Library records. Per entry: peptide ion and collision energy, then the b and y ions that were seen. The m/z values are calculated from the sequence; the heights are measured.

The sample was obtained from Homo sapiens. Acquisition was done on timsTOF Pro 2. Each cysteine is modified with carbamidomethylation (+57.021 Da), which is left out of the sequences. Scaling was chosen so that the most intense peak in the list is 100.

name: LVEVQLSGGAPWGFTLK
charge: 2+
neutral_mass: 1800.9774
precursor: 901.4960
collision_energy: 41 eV
MZ             intensity (%)  Annotation
============================================
342.202        88.0           b3
361.245        37.3           y3
441.271        44.8           b4
508.313        32.8           y4
565.334        31.3           y5
569.329        83.6           b5
826.467        16.4           b8
848.466        40.3           y7
883.488        16.4           b9
919.504        94.0           y8
954.525        34.3           b10
976.525        40.3           y9
1033.547       16.4           y10
1120.579       100.0          y11
1233.663       52.2           y12
1361.721       52.2           y13
1460.790       41.8           y14
END

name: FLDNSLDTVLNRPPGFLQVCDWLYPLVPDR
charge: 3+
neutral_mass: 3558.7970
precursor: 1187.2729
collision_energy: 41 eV
MZ             intensity (%)  Annotation
============================================
387.199        100.0          y3
486.267        48.1           y4
696.404        25.9           y6
805.373        55.6           b7
859.467        25.9           y7
887.453        46.9           y14^2
972.551        60.5           y8
1038.025       38.3           y17^2
1118.573       80.2           b10
1144.081       54.3           b20^2
1221.623       29.6           y20^2
1351.176       13.6           b23^2
1432.707       16.1           b24^2
1433.688       51.9           y11
1435.737       25.9           y24^2
1492.279       40.7           y25^2
1537.776       67.9           b26^2
1587.310       27.1           b27^2
END

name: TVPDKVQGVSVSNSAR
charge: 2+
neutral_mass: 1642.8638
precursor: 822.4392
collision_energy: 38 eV
MZ             intensity (%)  Annotation
============================================
413.203        100.0          b4
534.263        13.7           y5
541.298        53.8           b5
633.331        48.8           y6
640.366        60.0           b6
720.363        26.2           y7
768.425        62.5           b7
819.432        37.5           y8
825.446        68.8           b8
876.453        75.0           y9
924.515        12.5           b9
1004.512       73.7           y10
1103.580       36.3           y11
1346.702       12.5           y13
1443.755       76.3           y14
END

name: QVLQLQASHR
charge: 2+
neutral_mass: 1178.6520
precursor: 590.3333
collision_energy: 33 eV
MZ             intensity (%)  Annotation
============================================
312.178        39.2           y2
341.218        94.6           b3
399.210        48.5           y3
469.277        33.8           b4
470.247        75.4           y4
582.361        41.5           b5
598.306        100.0          y5
711.390        76.9           y6
839.448        71.5           y7
952.532        70.8           y8
1051.601       33.1           y9
END

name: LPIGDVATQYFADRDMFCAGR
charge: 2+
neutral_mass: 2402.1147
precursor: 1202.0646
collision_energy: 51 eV
MZ             intensity (%)  Annotation
============================================
767.430        49.3           b8
1012.445       32.0           y8
1205.620       100.0          b11
1391.684       70.7           b13
1662.812       29.3           b15
END

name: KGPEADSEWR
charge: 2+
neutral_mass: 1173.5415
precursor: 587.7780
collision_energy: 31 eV
MZ             intensity (%)  Annotation
============================================
361.198        54.2           y2
412.219        68.8           b4
577.273        42.2           y4
598.283        35.8           b6
692.300        21.1           y5
763.337        100.0          y6
814.358        22.0           b8
892.380        20.2           y7
989.432        24.8           y8
1046.454       44.9           y9
END